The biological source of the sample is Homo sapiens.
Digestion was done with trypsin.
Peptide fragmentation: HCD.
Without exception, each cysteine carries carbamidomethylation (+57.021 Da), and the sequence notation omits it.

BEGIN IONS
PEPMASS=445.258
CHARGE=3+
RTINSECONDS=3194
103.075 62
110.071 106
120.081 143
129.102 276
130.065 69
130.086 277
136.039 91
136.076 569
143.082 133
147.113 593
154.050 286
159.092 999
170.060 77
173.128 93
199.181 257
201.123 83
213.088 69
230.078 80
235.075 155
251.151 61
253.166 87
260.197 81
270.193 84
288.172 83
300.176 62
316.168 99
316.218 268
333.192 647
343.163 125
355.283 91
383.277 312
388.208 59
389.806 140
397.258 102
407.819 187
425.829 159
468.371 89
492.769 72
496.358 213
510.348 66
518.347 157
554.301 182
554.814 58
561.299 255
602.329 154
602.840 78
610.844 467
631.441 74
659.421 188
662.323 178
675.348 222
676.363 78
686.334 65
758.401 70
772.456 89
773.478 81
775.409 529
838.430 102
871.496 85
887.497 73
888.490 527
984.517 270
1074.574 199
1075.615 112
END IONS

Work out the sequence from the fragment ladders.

The precursor, m/z 445.258 with charge state 3+, has neutral mass 1332.752 Da.

From the C-terminus, the y series, with water plus one proton (19.018) as its origin:
y1 147.113: +128.095 = K
y2 333.192: +186.079 = W
y4 561.299: +228.107 = perhaps D + L/I, or E + V, or M + P (order unknown)
y5 675.348: +114.049 = N
Delta mass, final y ion to intact peptide (MH+): 658.41 = residues left unassigned

b ladder, read from the N-terminal end, beginning with a proton (1.007):
b ion 383.277: +382.270 = residues left unassigned
b ion 496.358: +113.081 = L/I
b ion 659.421: +163.063 = Y
b ion 773.478: +114.057 = N
b ion 888.490: +115.012 = D
From the last b ion to the whole peptide (MH+ - H2O): 427.26 = residues left unassigned

Given the precursor mass, the b ion at 888.490 and the y ion at 333.192 break bonds that are 113.08 apart: L/I

Partial sequence: [382.270 Da]LYNDLWK. L is written for L/I.

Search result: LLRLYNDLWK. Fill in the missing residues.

LLR accounts for the 382.270 gap (calc. 382.269).
Peptide mass: 1332.755 Da (calculated).

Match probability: 99%
What each peak is:
129.10 y1-H2O
130.09 y1-NH3
136.08 Y immonium
147.11 y1
159.09 W immonium
199.18 a2
230.08 internal ND
270.19 internal LR
316.17 y2-NH3
333.19 y2
343.16 internal NDL
355.28 a3
383.28 b3
496.36 b4
554.30 y8^2
561.30 y4
602.33 y9-NH3^2
610.84 y9^2
659.42 b5
675.35 y5
773.48 b6
888.49 b7